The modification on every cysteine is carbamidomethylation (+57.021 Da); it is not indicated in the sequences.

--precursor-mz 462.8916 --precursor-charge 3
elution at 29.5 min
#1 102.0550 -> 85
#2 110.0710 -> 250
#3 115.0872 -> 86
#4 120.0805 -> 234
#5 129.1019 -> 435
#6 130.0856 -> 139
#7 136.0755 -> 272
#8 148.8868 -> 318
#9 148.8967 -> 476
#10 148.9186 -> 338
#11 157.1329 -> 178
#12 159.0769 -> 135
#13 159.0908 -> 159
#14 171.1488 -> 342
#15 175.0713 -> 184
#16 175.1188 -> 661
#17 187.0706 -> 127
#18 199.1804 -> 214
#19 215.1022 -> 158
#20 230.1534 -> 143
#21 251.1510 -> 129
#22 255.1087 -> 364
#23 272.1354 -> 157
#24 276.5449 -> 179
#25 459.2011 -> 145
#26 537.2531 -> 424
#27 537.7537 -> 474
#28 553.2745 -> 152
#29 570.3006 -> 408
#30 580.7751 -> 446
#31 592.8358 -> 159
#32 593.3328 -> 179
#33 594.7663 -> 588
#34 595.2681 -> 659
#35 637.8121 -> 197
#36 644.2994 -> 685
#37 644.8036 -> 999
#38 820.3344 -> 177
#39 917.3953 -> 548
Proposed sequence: VVDRPPSWCDR (confident, 99%)
PTMs: only the fixed ones | Formula: C59H91N19O18S | Precursor error: +1.4 ppm | Backbone bonds with an ion: 6 of 10
Peak labels:
immonium W	159.09
a2	171.15
y1	175.12
y2-H2O	272.14
y7^2	459.20
y8^2	537.25
y8^2 M+1	537.75
y9^2	594.77
y9^2 M+1	595.27
y10^2	644.30
y10^2 M+1	644.80
y6	820.33
y7	917.40

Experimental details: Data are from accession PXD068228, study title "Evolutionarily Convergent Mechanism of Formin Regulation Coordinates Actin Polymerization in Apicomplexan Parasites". In terms of species, the sample is from Toxoplasma gondii ME49. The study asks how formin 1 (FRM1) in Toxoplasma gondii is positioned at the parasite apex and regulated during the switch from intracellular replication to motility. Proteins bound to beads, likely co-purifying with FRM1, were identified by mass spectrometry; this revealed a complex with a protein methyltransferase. Sample details: strain: ME49; extract: in-gel tryptic digest. Digest: trypsin. Instrument: Orbitrap Eclipse.